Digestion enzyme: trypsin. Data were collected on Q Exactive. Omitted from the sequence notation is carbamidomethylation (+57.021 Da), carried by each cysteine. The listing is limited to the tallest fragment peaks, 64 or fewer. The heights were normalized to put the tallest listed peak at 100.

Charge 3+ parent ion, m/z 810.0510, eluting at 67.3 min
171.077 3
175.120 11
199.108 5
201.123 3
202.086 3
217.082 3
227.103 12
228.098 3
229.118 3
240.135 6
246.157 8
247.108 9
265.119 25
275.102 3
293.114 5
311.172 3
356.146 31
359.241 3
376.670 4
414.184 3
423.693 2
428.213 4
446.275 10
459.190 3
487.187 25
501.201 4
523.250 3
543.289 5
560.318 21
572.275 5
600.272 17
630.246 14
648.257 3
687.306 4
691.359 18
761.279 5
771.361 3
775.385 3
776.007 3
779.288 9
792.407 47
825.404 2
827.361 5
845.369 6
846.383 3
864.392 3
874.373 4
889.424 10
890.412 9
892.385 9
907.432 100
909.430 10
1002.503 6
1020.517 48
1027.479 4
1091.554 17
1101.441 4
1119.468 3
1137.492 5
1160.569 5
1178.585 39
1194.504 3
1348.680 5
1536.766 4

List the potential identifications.
EYPEEMISTGISAIDTMNSIAR
ID confidence: 99%

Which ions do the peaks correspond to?
y(1) at 175.120; internal PE-CO at 199.108; internal IS at 201.123; internal DT at 217.082; internal PE at 227.103; internal ID at 229.118; y(2) at 246.157; a(2) at 265.119; b(2)-H2O at 275.102; b(2) at 293.114; internal PEE at 356.146; y(3) at 359.241; y(4) at 446.275; internal PEEM at 487.187; b(4)-H2O at 501.201; y(5)-NH3 at 543.289; y(5) at 560.318; internal PEEMI at 600.272; b(5)-H2O at 630.246; b(5) at 648.257; internal PEEMIS at 687.306; y(6) at 691.359; b(6)-H2O at 761.279; y(7)-NH3 at 775.385; b(6) at 779.288; y(7) at 792.407; b(7)-H2O at 874.373; y(8)-H2O at 889.424; y(8)-NH3 at 890.412; b(7) at 892.385; y(8) at 907.432; y(9)-H2O at 1002.503; y(9) at 1020.517; y(10) at 1091.554; b(10)-H2O at 1119.468; b(10) at 1137.492; y(11)-H2O at 1160.569; y(11) at 1178.585; y(13) at 1348.680; y(15) at 1536.766

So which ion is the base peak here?
The identity of the m/z 907.432 peak is y(8): the last 8 residues (DTMNSIAR), charge 1+.

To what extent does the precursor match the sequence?
The m/z should be 810.0505 in theory, so the error is +0.6 ppm.

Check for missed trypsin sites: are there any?
None.

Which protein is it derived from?
V-type proton ATPase subunit B (FUG_LOCUS541989, A0A4E9EKW7, Gibberella zeae), residues 188 to 209.